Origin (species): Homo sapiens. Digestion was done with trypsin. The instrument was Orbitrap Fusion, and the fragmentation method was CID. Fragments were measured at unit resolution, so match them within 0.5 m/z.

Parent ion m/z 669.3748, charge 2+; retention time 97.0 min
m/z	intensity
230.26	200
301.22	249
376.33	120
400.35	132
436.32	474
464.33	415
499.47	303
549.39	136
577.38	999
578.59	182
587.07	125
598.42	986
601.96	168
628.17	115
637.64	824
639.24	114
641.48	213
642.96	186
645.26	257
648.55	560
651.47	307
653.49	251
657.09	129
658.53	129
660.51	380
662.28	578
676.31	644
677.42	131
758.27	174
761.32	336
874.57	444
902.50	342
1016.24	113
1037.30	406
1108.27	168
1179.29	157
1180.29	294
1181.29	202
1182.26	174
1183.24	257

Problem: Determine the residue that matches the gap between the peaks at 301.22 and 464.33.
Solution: The separation is 163.11, consistent with tyrosine (Y) at residue mass 163.06.

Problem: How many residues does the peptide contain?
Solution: 9 residues.

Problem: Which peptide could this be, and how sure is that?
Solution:
1. [TMT6plex]-AYLVPENFR [99%]

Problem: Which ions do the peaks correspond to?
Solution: b1 = 301.22, y3 or a2 = 436.32, b2 = 464.33, a3 = 549.39, b3 = 577.38, y5-NH3 = 645.26, b4-H2O = 658.53, precursor-H2O^2 = 660.51, y5 = 662.28, b4 = 676.31, b4 13C = 677.42, y6 = 761.32, y7 = 874.57, b6 = 902.50, y8 = 1037.30

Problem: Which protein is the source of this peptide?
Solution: E3 ubiquitin-protein ligase ZNF598 (ZNF598, Q86UK7), residues 746 to 754.

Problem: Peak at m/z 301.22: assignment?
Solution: m/z 301.22 represents b1, namely the first residue (A), charge 1+.

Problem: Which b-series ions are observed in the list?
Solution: b1, b2, b3, b4 and b6.